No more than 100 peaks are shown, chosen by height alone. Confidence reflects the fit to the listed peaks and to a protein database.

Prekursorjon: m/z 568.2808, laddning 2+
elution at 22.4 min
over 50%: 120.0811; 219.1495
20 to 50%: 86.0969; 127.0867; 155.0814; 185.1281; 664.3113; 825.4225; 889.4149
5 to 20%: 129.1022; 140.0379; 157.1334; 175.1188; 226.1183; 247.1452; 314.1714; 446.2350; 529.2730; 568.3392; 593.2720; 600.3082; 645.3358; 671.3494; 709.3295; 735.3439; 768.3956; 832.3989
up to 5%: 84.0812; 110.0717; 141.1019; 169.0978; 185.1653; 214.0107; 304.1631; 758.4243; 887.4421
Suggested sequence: FVGPAAM(ox)AAER (firm, 99%)
Chemical formula: C49H78N14O15S | Error: -1.9 ppm | Explained intensity: 76% | Stretches of unproven order: F1-V2
Fragment assignments: 219.1495 a2; 120.0811 imm(F); 825.4225 y9-CH4SO; 889.4149 y9; 155.0814 internal GP; 127.0867 internal GP-CO; 664.3113 y6; 735.3439 y7; 247.1452 b2; 226.1183 internal GPA; 175.1188 y1; 600.3082 y6-CH4SO; 593.2720 y5; 446.2350 y4; 768.3956 y8-CH4SO; 832.3989 b9; 529.2730 y5-CH4SO; 671.3494 y7-CH4SO; 304.1631 b3; 141.1019 internal PA-CO; 169.0978 internal PA

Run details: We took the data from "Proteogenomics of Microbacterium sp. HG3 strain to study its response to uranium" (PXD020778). The origin of the sample is Microbacterium sp. Conditions of this sample: strain: HG3. The enzyme used for digestion was trypsin. The instrument used was Q Exactive HF.